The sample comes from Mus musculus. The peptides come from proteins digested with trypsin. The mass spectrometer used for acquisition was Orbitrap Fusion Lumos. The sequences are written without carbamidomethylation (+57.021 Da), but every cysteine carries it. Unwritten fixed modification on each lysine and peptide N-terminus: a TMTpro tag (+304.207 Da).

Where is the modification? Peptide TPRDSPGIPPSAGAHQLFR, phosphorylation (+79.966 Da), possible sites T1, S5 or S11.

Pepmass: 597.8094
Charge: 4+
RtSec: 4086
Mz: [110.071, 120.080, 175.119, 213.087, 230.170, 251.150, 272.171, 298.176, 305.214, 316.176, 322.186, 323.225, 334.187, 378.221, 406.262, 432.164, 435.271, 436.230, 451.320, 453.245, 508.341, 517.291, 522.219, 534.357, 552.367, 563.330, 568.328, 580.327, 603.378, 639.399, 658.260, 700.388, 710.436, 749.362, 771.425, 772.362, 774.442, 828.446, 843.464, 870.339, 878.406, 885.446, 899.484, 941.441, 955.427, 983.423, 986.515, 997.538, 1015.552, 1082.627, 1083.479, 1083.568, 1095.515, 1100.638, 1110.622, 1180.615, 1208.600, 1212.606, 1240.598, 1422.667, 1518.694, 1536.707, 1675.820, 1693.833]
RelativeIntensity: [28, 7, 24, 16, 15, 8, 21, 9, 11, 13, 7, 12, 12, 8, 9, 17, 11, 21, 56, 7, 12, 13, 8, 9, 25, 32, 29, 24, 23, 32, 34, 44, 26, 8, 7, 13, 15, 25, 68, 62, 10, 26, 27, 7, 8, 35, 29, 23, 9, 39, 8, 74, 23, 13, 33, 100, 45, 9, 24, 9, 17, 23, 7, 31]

The modification is on S5: TPRDS(+79.97)PGIPPSAGAHQLFR. S5 accounts for b1 at 406.262 and b4 at 774.442, which T1 cannot do. The ions y10 at 1083.568, y11 at 1180.615 and b8 at 1208.600 fit S5 and not S11.

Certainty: confident, 99%
Peak labels: 1180.615 (y11); 1083.568 (y10); 843.464 (b5-H3PO4); 1208.600 (b8); 700.388 (y5); 1110.622 (b8-H3PO4); 563.330 (y4); 986.515 (y9); 110.071 (imm(H)); 899.484 (y8); 828.446 (y7); 175.119 (y1); 997.538 (b7-H3PO4); 1095.515 (b7); 774.442 (b4); 435.271 (y3); 305.214 (cleaved tag); 406.262 (b1); 941.441 (b5); 771.425 (y6); 120.080 (imm(F)); 322.186 (y2)